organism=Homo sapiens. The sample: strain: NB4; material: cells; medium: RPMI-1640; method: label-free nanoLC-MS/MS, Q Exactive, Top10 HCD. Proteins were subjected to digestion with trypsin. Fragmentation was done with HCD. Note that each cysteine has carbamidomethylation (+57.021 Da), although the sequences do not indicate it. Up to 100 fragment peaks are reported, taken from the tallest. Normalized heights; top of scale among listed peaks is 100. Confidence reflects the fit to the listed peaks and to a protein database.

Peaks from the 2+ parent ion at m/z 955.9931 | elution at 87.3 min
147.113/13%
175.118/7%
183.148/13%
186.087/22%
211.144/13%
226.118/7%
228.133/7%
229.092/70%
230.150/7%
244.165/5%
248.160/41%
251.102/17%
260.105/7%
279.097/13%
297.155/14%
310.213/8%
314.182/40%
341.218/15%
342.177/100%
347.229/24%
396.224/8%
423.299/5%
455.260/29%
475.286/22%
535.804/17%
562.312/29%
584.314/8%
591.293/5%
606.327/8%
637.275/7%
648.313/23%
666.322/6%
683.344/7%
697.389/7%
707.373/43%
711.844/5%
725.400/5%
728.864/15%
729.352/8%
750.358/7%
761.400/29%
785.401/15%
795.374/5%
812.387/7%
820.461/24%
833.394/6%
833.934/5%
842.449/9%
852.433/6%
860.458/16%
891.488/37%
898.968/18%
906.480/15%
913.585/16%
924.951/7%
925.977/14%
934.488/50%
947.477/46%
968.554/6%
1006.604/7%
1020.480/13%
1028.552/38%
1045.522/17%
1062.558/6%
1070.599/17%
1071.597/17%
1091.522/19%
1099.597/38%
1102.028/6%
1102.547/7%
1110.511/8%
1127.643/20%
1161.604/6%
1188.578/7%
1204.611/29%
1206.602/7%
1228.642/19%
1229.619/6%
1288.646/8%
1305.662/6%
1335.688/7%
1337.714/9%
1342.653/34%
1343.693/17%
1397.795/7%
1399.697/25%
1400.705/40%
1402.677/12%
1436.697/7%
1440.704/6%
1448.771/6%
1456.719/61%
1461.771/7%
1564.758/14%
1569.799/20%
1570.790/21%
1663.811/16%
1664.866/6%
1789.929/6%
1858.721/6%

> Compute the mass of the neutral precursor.
Using (m/z − 1.00728) × 2, the mass is 1909.972 Da.

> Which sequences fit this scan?
[Carbamyl]-ANLLNNEAHAITMQVTK
Conf.: very high

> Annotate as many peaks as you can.
  147.113 y1
  248.160 y2
  347.229 y3
  475.286 y4
  606.327 y5
  707.373 y6
  820.461 y7
  891.488 y8
  1028.552 y9
  1099.597 y10
  1228.642 y11
  1456.719 y13
  728.864 y13 2+
  1569.799 y14
  785.401 y14 2+
  898.968 y16 2+
  229.092 b2
  342.177 b3
  455.260 b4
  683.344 b6
  812.387 b7
  1020.480 b9
  1091.522 b10
  1204.611 b11
  1305.662 b12
  1436.697 b13
  1564.758 b14
  1663.811 b15
  230.150 y2-H2O
  1664.866 y15-H2O
  666.322 b6-NH3
  314.182 a3
  947.477 precursor-NH3 2+
  228.133 int. NL
  260.105 int. MQ
  341.218 int. NLL
  1570.790 y14 isotope

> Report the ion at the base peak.
For m/z 342.177, the assignment is b3: the first 3 residues (ANL), charge 1+.

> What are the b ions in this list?
b2, b3, b4, b6, b7, b9, b10, b11, b12, b13, b14 and b15.